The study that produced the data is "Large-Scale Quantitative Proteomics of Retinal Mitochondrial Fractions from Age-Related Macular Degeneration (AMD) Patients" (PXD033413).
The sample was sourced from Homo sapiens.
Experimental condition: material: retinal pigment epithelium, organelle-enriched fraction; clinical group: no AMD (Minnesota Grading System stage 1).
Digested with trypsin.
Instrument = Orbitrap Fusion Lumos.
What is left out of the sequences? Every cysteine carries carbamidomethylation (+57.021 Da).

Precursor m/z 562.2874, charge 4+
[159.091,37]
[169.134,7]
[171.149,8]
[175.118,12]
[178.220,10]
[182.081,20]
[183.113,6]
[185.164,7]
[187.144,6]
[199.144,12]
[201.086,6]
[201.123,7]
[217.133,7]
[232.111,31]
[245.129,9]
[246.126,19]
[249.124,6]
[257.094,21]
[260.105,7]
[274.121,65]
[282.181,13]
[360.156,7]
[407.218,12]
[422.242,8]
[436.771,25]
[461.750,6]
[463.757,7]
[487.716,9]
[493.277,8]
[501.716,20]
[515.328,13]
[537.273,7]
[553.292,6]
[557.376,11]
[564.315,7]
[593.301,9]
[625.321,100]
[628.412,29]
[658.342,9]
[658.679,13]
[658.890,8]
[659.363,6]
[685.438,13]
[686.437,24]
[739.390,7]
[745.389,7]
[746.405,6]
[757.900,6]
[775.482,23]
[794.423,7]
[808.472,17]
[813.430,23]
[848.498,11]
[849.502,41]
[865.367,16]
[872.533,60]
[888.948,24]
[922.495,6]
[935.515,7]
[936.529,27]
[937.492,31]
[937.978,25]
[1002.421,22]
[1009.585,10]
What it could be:
* LCVPGDQCHGLHPFIVQIR, probability 0.99
Mods: only the fixed ones | Monoisotopic mass: 2245.1248 Da | Precursor mass error: -1.9 ppm | Matched intensity: 44% | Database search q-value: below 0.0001 | Source protein: Peroxisomal acyl-coenzyme A oxidase 3 (ACOX3, O15254) | Residues: 213-231 | Organism: Homo sapiens | Order taken from the database: L1-C2, G5-L11, V16-I18
Peak annotations: 175.118 = y1 | 217.133 = internal PF-CO | 232.111 = internal CV-CO | 245.129 = internal PF | 246.126 = a2 | 260.105 = internal CV | 274.121 = b2 | 436.771 = y7++ | 515.328 = y4 | 625.321 = y16+++ | 628.412 = y5 | 658.342 = y17+++ | 658.679 = y17+++ isotope | 775.482 = y6 | 872.533 = y7 | 888.948 = y15++ | 1009.585 = y8